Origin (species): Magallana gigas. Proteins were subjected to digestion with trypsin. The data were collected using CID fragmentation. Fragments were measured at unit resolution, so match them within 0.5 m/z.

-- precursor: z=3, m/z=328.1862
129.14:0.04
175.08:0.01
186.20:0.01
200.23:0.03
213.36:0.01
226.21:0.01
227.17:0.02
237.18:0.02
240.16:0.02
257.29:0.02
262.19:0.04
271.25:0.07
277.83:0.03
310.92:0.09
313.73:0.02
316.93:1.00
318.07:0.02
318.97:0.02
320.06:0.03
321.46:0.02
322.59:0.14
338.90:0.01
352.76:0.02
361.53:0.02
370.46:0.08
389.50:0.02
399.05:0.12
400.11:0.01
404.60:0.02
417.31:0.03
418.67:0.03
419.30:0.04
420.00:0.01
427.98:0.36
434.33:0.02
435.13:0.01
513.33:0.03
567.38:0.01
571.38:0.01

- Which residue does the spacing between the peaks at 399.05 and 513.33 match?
  A residue mass of 114.04, that of asparagine (N), matches the observed gap of 114.28.

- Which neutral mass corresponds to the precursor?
  Neutral mass = 3 × (m/z − 1.00728) = 981.537 Da.

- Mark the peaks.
  262.19	y2
399.05	y3
200.23	y3++
513.33	y4
257.29	y4++
313.73	y5++
370.46	y6++
427.98	y7++
322.59	parent-H2O+++
400.11	y3 isotope

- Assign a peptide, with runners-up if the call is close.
  KDLINHSR (prob. 99%)

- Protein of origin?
  Malic enzyme (A0A8W8JA78), residues 47 to 54 (shared; other genes: 1).

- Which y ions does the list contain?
  y2, y3, y4, y5, y6 and y7.